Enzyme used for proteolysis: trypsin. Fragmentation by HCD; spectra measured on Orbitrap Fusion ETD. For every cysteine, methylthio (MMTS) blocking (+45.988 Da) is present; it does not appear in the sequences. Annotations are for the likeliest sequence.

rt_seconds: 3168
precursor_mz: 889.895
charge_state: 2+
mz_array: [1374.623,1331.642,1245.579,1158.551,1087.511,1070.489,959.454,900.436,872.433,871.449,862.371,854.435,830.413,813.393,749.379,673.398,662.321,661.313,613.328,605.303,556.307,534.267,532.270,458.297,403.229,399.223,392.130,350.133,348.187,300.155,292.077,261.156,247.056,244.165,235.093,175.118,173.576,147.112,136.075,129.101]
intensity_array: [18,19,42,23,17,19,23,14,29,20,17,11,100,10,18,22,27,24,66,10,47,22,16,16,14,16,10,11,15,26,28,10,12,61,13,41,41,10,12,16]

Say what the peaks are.
147.112 (y(1)), 261.156 (y(2)), 348.187 (y(3)), 534.267 (y(4)), 605.303 (y(5)), 662.321 (y(6)), 830.413 (y(8)), 959.454 (y(9)), 1087.511 (y(10)), 1158.551 (y(11)), 1245.579 (y(12)), 1374.623 (y(13)), 292.077 (b(3)), 129.101 (y(1)-H2O), 813.393 (y(8)-NH3), 1070.489 (y(10)-NH3), 392.130 (int. CLE)

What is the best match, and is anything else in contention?
AACLESAQEPAGAWSNK (99%)

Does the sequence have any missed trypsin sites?
It has none.

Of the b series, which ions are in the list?
b3.

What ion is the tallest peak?
m/z 830.413: y(8), the last 8 residues (PAGAWSNK), charge 1+.